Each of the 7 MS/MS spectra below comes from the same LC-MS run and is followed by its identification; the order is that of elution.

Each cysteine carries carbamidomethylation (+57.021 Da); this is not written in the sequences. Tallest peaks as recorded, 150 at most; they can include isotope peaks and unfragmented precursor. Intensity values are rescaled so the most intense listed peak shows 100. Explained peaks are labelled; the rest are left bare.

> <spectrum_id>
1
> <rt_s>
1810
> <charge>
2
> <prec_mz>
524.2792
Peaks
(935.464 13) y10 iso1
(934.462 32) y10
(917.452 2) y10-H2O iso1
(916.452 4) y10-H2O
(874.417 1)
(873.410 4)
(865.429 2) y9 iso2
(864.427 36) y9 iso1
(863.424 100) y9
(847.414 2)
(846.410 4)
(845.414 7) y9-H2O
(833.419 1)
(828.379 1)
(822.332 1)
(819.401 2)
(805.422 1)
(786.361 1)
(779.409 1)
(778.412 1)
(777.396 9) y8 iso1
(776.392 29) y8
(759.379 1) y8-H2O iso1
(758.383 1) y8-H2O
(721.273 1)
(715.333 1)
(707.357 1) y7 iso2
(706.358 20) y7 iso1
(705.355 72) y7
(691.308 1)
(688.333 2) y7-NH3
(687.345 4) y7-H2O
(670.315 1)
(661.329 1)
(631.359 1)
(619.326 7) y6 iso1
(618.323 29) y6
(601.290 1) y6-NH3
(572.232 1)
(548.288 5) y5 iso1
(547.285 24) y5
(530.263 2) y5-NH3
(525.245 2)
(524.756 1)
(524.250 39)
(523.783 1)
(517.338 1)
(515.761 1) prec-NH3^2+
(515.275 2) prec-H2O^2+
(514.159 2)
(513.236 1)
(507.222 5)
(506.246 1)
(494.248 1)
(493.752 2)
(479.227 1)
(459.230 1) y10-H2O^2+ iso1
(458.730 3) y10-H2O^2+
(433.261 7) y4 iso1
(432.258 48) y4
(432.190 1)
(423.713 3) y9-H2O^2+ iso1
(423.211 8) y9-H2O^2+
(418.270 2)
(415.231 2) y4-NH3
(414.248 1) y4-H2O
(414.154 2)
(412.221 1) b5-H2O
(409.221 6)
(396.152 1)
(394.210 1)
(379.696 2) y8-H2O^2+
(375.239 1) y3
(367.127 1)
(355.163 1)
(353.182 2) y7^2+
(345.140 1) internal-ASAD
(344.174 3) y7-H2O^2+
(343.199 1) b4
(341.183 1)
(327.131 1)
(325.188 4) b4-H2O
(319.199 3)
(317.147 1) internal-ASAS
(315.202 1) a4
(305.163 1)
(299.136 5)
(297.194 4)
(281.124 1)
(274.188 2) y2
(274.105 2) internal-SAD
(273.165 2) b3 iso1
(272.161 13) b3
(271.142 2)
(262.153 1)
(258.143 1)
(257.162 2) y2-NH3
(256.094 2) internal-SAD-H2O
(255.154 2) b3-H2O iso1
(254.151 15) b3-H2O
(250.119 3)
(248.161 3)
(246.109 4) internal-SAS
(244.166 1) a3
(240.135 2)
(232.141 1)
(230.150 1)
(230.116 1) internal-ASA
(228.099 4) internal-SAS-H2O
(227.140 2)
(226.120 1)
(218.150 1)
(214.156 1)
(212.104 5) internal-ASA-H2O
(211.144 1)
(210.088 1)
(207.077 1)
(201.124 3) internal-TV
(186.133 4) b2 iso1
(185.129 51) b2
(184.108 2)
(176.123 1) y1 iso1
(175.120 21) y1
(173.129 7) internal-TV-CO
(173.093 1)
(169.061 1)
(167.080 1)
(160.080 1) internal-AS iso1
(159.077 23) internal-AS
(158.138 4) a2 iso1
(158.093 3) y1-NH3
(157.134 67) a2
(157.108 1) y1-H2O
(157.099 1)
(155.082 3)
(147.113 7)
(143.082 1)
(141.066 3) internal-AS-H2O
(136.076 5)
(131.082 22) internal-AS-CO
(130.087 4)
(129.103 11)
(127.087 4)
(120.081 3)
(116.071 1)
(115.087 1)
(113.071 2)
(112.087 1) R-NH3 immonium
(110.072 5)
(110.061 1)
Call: LASASADGTVR
Assignment confidence: high, 90%
Precursor mass error: +7.8 ppm
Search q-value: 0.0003
Residues whose order the peaks leave open: none

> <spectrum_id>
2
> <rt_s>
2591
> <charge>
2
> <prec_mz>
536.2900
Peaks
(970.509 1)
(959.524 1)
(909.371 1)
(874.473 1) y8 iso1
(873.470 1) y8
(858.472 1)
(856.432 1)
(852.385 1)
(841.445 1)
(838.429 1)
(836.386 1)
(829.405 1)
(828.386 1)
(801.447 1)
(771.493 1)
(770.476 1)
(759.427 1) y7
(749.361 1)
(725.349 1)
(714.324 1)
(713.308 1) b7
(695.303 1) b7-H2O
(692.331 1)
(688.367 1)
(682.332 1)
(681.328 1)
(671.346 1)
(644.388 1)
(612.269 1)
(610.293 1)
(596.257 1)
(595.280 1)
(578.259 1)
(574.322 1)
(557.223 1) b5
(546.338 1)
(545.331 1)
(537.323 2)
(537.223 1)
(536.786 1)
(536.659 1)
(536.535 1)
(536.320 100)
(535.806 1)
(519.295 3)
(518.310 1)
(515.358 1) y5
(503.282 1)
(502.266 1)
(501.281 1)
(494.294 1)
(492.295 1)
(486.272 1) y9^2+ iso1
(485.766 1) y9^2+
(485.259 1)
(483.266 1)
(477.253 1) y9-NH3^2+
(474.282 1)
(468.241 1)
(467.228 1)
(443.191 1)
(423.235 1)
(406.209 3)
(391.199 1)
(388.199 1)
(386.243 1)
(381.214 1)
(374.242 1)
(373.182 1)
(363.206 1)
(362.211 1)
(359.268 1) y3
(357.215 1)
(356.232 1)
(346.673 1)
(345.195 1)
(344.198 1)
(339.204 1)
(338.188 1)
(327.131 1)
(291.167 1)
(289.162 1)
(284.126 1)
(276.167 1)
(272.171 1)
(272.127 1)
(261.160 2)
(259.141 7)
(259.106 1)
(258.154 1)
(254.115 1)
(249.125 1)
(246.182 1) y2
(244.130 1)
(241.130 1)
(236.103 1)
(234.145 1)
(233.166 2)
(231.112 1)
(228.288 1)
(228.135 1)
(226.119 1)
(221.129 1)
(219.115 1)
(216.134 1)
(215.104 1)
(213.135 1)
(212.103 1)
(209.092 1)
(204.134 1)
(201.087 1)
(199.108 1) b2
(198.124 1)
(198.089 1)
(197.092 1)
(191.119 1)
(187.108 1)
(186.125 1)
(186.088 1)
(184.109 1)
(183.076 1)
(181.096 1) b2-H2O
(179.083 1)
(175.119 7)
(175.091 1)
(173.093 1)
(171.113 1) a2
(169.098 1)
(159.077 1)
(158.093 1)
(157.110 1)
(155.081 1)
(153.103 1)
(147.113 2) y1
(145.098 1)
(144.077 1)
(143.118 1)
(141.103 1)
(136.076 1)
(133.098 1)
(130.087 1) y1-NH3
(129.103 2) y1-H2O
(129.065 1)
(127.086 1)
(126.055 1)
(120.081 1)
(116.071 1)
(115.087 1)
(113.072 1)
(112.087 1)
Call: TPNDEGVIVK
Assignment confidence: high, 90%
Precursor mass error: +4.3 ppm
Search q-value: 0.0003
Residues whose order the peaks leave open: D4-E5, G6-V7

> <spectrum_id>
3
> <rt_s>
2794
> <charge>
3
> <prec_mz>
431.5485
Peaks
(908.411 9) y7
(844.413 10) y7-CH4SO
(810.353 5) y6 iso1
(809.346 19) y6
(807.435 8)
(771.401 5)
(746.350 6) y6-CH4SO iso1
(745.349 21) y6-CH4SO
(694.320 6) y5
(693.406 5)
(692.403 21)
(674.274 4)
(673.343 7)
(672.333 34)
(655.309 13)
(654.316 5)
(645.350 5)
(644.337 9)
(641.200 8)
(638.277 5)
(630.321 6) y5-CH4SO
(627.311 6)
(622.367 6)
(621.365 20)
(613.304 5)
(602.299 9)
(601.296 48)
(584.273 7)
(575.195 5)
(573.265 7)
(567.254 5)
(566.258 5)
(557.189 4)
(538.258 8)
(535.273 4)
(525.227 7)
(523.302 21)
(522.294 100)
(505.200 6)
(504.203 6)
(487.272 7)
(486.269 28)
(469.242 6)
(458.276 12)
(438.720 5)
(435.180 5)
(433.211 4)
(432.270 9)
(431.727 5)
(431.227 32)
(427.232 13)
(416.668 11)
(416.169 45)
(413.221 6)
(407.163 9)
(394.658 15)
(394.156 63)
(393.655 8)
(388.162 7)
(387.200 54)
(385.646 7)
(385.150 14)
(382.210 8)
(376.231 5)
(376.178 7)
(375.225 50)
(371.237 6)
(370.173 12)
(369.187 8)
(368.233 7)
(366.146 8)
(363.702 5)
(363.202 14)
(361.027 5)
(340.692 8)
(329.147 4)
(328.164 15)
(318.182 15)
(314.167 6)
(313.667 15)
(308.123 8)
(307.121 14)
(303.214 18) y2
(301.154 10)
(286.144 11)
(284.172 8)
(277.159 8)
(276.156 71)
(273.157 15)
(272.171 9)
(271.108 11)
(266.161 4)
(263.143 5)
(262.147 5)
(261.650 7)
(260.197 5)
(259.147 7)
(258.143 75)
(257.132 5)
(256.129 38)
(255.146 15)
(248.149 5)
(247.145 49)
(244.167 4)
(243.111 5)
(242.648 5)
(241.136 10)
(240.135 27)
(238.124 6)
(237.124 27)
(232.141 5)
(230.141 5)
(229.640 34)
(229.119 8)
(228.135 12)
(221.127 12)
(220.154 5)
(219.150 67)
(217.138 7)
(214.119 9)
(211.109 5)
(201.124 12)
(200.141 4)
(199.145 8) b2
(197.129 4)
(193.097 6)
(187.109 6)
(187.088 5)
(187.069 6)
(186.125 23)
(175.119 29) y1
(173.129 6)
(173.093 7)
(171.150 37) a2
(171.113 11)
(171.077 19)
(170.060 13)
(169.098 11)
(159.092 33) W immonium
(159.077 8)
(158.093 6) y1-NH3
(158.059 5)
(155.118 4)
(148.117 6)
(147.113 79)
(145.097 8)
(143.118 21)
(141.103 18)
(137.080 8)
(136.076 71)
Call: VVWVDEM[+15.9949]DKR
Assignment confidence: high, 90%
Precursor mass error: +0.5 ppm
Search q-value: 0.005
Residues whose order the peaks leave open: E6-D8

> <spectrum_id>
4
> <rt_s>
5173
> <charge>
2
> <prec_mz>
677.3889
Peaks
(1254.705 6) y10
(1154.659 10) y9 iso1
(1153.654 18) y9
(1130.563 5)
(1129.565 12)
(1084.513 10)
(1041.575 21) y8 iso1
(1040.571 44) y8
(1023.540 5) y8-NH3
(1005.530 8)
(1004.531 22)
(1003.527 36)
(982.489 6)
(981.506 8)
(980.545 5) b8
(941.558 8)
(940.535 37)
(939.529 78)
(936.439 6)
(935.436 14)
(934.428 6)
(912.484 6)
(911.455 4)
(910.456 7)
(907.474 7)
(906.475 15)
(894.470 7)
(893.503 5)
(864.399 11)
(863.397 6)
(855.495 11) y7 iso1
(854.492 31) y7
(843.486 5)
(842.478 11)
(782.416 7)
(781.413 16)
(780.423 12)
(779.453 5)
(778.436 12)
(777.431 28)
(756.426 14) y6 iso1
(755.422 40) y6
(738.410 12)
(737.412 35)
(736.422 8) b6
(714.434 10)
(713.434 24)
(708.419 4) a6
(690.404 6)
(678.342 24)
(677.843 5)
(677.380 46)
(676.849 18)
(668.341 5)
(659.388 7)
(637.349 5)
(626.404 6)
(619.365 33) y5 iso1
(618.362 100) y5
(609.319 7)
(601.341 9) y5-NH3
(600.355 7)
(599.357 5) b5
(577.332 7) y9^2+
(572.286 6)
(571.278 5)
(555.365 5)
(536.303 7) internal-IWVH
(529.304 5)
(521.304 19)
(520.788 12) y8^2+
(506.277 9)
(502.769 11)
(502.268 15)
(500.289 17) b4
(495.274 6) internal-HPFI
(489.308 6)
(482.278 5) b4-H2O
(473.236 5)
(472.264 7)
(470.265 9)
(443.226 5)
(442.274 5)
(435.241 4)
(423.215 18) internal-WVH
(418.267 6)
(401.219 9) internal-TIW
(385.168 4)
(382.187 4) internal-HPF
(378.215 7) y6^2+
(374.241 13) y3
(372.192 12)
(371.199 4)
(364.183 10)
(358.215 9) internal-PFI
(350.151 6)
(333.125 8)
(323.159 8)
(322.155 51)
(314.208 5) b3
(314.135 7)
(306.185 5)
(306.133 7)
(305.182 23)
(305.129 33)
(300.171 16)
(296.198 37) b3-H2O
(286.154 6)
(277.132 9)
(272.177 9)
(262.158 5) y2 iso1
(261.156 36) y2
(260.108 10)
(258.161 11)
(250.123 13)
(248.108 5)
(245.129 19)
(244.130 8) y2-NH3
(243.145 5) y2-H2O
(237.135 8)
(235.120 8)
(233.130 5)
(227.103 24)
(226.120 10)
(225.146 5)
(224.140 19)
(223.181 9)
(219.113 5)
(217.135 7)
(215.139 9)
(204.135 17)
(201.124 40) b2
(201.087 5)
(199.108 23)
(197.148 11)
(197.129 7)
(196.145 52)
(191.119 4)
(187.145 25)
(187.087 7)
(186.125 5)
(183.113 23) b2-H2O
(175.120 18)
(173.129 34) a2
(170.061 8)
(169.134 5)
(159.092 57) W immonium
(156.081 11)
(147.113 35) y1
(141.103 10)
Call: VTIWVHPFINK
Assignment confidence: very high, 99%
Precursor mass error: +2.0 ppm
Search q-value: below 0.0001
Residues whose order the peaks leave open: P7-F8

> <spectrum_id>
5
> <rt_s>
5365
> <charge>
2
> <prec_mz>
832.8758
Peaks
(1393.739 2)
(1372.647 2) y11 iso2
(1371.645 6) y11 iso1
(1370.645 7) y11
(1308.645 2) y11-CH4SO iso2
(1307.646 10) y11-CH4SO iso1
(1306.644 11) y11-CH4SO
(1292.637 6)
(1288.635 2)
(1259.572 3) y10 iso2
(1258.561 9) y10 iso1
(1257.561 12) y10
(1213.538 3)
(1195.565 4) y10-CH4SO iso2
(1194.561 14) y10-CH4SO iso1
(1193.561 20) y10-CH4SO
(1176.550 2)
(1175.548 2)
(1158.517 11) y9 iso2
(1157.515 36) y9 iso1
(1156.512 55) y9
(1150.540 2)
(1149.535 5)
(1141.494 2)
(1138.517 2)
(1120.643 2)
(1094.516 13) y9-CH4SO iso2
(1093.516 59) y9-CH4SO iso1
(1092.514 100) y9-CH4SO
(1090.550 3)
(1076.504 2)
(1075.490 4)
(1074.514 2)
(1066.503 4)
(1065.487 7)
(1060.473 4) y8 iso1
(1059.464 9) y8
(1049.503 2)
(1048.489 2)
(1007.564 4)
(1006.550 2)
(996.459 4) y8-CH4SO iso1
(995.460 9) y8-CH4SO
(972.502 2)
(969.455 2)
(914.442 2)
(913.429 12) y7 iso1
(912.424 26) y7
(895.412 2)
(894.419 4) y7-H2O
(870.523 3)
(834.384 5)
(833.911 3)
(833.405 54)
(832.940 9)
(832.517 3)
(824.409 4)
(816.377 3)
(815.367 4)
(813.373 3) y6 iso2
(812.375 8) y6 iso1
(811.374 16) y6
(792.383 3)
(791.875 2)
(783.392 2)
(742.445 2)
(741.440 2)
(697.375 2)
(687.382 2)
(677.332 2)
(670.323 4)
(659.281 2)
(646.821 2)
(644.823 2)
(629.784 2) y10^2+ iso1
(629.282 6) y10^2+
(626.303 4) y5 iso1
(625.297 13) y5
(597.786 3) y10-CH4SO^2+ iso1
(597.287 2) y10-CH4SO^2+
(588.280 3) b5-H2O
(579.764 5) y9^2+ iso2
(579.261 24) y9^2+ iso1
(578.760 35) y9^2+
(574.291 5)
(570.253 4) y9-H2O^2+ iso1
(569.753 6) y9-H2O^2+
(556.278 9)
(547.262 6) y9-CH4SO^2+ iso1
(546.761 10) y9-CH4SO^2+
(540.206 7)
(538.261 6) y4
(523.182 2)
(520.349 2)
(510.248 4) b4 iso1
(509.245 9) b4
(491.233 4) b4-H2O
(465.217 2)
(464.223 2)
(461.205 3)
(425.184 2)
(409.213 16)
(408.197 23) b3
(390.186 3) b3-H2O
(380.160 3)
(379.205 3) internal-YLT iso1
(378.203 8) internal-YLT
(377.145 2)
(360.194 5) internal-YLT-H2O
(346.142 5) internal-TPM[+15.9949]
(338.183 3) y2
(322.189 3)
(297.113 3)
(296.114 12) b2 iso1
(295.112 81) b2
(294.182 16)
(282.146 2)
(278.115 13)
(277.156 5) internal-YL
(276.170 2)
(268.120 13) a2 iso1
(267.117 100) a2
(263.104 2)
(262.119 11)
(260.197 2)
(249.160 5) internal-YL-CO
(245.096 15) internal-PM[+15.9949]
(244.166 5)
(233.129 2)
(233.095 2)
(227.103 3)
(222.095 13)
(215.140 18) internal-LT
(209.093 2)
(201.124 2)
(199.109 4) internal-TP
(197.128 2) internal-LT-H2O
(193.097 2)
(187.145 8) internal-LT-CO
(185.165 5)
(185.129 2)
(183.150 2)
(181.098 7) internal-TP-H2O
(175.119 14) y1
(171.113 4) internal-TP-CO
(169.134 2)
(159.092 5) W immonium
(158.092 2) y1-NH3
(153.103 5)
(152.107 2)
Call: MYLTPM[+15.9949]TWSEAYR
Assignment confidence: very high, 99%
Precursor mass error: -0.2 ppm
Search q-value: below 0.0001
Organism: Bombyx mori
Residues whose order the peaks leave open: M1-Y2, E10-A11

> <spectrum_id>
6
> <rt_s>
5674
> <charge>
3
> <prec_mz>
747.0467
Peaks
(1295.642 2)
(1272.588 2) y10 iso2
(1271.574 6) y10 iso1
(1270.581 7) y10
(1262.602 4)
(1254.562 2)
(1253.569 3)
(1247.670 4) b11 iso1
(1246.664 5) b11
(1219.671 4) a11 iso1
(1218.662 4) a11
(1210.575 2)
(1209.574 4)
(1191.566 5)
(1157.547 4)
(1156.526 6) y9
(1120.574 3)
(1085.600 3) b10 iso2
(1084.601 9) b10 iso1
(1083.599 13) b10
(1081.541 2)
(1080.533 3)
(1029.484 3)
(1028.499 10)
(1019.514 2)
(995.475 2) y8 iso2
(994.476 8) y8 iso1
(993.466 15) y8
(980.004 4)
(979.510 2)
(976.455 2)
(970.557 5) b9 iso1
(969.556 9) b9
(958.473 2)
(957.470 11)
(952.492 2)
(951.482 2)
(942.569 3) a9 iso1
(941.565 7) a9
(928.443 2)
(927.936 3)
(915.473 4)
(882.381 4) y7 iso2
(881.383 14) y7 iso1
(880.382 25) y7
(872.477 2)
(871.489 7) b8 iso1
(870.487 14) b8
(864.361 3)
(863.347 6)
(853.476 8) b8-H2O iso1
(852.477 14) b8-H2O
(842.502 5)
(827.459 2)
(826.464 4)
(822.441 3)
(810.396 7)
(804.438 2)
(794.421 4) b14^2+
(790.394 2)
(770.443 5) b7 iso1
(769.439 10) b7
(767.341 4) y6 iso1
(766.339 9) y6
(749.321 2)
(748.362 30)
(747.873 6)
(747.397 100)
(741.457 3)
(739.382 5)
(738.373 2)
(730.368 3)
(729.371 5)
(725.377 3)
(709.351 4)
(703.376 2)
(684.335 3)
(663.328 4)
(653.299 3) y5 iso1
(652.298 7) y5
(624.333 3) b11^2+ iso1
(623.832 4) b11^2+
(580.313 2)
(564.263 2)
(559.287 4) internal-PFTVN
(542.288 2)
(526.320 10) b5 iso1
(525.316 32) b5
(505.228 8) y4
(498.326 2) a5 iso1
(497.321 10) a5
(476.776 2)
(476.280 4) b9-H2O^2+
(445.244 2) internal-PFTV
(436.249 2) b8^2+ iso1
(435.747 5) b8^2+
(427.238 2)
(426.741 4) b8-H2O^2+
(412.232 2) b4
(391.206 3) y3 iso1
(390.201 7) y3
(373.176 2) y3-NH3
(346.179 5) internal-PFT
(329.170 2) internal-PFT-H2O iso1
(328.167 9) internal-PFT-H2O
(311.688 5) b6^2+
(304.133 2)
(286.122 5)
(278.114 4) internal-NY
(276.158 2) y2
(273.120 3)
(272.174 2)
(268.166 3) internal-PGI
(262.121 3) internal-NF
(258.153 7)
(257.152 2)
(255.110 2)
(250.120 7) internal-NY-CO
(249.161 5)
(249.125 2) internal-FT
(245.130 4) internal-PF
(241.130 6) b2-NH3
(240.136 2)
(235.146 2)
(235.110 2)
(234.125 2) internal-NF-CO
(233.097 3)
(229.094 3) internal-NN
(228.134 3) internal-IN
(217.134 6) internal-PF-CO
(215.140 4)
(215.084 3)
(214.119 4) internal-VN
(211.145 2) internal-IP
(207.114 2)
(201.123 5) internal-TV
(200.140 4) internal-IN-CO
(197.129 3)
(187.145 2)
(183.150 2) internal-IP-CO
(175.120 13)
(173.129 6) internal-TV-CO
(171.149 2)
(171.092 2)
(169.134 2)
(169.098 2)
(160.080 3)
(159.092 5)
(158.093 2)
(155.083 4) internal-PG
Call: TRPGIPFTVNYINNFDNEK
Assignment confidence: very high, 99%
Precursor mass error: +5.1 ppm
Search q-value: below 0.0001
Residues whose order the peaks leave open: T1-G4, E18-K19

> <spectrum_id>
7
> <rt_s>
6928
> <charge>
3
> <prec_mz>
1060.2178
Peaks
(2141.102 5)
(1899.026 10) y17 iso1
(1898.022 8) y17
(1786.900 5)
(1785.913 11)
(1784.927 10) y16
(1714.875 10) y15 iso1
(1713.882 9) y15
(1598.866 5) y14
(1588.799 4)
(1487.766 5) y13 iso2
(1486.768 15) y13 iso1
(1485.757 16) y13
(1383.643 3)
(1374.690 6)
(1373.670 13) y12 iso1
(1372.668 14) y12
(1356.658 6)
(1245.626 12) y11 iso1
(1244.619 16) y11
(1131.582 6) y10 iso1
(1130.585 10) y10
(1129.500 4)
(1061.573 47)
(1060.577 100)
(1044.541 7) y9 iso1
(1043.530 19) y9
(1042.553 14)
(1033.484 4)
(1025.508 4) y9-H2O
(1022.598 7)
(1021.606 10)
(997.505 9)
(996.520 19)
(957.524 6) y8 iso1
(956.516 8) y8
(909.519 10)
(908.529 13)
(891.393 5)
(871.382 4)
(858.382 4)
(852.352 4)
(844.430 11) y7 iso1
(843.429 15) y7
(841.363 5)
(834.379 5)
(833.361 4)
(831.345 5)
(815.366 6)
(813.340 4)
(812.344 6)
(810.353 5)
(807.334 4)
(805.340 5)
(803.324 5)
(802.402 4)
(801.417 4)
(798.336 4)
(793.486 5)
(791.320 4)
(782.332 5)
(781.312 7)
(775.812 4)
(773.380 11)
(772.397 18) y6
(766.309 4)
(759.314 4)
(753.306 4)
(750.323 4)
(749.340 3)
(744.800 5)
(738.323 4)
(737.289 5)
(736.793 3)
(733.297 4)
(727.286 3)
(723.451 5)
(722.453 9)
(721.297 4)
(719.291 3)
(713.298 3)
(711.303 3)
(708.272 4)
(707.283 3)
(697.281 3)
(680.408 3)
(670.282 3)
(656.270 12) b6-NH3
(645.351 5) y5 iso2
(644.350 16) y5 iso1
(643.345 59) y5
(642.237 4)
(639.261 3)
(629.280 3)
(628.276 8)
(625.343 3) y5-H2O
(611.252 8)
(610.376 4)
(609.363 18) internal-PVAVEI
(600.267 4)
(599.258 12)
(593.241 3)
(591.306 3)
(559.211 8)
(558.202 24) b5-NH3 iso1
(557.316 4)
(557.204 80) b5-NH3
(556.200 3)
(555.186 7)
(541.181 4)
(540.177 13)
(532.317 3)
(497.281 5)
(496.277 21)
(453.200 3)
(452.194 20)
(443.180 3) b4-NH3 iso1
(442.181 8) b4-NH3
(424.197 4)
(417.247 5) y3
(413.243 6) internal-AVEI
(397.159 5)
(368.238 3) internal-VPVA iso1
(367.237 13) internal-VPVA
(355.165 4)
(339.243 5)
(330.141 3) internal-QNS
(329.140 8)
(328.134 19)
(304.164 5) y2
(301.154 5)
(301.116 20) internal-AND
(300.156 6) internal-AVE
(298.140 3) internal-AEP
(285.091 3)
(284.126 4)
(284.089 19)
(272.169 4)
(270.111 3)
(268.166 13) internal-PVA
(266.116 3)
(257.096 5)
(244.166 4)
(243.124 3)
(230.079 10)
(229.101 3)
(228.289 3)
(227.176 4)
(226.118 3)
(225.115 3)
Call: CLANDVPVAVEILADIIQNSSLAEPEIER
Assignment confidence: very high, 99%
Precursor mass error: +2.8 ppm
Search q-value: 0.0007
Organism: Bombyx mori
Residues whose order the peaks leave open: C1-I12, P25-E26, E28-R29

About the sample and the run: Species sampled: Bombyx mori. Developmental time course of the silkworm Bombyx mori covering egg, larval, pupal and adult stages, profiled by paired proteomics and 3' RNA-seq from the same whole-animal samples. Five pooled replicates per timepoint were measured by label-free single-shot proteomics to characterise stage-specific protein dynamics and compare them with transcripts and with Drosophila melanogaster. Conditions of this sample: material: whole animal; time: pupa, day 3 post-pupation; stage: pupa. The digesting enzyme was trypsin. Data were collected with HCD fragmentation on Orbitrap Exploris 480.